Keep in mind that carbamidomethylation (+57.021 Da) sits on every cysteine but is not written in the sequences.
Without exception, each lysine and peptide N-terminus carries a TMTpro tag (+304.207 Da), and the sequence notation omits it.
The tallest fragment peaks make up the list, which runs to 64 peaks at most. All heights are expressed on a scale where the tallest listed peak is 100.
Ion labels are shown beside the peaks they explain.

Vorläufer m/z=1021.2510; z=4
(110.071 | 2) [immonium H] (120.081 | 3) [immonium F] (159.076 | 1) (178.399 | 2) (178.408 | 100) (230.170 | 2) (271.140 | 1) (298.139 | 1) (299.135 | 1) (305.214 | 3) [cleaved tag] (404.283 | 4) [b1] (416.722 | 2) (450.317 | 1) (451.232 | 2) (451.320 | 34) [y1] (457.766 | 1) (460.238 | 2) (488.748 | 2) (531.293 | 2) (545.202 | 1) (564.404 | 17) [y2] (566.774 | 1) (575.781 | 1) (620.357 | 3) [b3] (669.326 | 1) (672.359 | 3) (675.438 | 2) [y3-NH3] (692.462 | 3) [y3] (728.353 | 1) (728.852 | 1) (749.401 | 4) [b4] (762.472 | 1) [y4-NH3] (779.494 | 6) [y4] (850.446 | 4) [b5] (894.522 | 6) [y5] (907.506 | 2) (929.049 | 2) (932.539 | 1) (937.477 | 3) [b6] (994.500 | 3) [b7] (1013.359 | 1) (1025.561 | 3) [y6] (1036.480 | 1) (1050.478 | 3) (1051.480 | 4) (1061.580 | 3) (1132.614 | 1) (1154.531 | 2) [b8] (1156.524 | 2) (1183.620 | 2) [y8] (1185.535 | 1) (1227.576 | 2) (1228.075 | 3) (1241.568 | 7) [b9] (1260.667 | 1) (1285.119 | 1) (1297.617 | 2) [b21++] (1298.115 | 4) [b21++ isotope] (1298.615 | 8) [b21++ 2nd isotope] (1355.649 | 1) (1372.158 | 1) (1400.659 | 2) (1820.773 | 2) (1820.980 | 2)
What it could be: {"VTDETSGCSLTCAQFHPDGLIFGTGTMDSQIK": "99%"}
Modified residues: only the fixed ones
Molecular formula: C162[13C]14H279N41[15N]4O59S3
Calculated mass: 4080.9728 Da
Mass error: +0.5 ppm
Matched intensity: 42%
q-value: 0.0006
Source protein: Pre-mRNA-processing factor 19 (PRPF19, Q9UMS4)
Residues: 344-375
Taxon: Homo sapiens
Neutral mass: 4080.975 Da
Residues whose order the peaks leave open: T2-D3, L10-I21, F22-T24, G25-T26

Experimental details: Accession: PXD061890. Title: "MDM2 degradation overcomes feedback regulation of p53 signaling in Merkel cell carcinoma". The biological material was derived from Homo sapiens. Protease: trypsin. The peptide ions were fragmented by HCD; the mass spectrometer was Orbitrap Fusion Lumos.